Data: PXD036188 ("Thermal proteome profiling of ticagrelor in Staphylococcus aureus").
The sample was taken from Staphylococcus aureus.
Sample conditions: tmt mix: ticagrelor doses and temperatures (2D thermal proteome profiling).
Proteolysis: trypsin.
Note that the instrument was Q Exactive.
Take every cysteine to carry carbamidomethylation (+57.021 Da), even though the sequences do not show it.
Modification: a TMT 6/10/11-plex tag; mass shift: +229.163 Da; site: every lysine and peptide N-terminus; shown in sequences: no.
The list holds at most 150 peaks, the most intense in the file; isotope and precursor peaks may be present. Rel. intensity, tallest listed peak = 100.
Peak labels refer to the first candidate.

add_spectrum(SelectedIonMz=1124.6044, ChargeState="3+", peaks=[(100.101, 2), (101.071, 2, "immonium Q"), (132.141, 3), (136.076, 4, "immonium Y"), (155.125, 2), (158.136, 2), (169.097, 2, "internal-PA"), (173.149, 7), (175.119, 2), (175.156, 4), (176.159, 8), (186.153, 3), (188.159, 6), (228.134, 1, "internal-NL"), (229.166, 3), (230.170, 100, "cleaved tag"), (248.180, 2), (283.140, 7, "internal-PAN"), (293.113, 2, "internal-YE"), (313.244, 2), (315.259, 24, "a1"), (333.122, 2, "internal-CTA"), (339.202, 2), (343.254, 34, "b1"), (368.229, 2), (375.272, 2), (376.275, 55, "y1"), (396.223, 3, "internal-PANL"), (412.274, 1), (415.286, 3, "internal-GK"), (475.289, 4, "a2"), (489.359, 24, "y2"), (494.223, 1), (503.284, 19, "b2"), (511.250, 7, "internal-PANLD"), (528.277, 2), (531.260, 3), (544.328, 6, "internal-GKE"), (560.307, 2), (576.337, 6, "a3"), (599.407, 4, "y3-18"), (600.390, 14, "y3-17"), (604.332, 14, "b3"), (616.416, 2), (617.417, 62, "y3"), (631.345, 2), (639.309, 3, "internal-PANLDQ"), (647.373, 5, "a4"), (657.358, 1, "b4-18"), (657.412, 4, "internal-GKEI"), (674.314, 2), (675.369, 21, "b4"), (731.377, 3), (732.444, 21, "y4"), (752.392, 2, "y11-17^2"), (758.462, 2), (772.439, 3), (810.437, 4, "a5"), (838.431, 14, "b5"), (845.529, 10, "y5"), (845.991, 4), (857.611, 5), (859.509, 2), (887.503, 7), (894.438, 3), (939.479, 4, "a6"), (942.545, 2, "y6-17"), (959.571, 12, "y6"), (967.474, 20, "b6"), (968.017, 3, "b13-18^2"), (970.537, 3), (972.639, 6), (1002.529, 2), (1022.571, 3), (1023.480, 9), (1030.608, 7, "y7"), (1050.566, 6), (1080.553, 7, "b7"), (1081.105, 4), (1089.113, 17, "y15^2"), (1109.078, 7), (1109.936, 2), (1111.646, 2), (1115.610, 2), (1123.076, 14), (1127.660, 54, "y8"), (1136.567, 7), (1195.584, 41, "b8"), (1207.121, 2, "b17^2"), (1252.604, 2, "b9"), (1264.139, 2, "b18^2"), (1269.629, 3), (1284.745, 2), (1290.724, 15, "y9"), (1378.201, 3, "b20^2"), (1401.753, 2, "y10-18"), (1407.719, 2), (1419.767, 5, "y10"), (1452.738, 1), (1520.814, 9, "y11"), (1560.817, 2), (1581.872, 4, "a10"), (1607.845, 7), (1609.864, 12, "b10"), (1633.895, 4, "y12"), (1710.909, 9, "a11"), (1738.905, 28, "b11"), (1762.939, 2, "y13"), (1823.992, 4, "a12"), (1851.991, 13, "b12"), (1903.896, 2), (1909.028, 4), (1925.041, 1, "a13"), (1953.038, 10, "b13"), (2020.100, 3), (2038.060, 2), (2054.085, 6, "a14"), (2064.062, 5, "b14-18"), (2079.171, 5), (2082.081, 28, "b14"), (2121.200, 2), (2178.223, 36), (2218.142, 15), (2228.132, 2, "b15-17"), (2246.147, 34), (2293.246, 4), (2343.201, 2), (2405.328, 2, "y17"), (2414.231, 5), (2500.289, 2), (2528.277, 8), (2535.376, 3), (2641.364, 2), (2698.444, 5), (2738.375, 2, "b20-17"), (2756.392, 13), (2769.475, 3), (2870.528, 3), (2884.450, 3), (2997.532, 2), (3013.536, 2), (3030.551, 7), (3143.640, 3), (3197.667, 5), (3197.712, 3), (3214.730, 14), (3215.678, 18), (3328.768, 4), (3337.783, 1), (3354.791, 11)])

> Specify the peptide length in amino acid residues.
Residues: 23.

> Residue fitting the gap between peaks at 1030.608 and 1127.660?
A gap of 97.052 fits proline (P), residue mass 97.053.

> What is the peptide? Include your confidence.
- ICTAYELDGKEITEYPANLDQLK [99%]

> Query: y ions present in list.
y1, y2, y3, y4, y5, y6, y7, y8, y9, y10, y11, y12, y13, y15 and y17.

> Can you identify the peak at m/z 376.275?
Ion: y1. m/z: 376.275. Corresponds to the last residue (K), charge 1+.